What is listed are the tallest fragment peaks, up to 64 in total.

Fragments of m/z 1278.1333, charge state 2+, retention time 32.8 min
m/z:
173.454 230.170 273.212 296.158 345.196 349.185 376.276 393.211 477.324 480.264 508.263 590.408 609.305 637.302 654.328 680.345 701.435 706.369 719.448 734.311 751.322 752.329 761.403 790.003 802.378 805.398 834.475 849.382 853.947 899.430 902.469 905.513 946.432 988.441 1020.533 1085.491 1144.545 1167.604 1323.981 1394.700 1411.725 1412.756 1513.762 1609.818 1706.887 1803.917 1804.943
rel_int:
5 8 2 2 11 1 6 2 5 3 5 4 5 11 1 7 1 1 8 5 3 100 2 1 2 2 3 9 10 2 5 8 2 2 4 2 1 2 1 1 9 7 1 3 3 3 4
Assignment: [+229.1629]-DYEDPPPTPFFDADELTK[+229.1629] (confidence 0.99)
Molecular formula: C112[13C]8H173N21[15N]2O38
Monoisotopic mass: 2554.2521 Da
Error: -0.0 ppm
Explained intensity: 85%
Backbone bonds with an ion: 15 of 17
Measured neutral mass: 2554.252 Da
Peaks accounted for: 376.276 (y_1), 477.324 (y_2), 590.408 (y_3), 719.448 (y_4), 834.475 (y_5), 905.513 (y_6), 1020.533 (y_7), 1167.604 (y_8), 1411.725 (y_10), 706.369 (y_10^2+), 1609.818 (y_12), 1706.887 (y_13), 853.947 (y_13^2+), 1803.917 (y_14), 902.469 (y_14^2+), 345.196 (b_1), 508.263 (b_2), 637.302 (b_3), 752.329 (b_4), 849.382 (b_5), 946.432 (b_6), 1144.545 (b_8), 701.435 (y_4-18), 1394.700 (y_10-17), 734.311 (b_4-18), 480.264 (a_2), 609.305 (a_3), 296.158 (int(PPT)), 393.211 (int(PPPT)), 230.170 (whole tag)

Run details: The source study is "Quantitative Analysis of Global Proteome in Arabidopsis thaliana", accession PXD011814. The sample derives from Arabidopsis thaliana. Sample conditions: material: seedling. The peptides come from proteins digested with trypsin. Fragmentation: HCD; instrument: Q Exactive.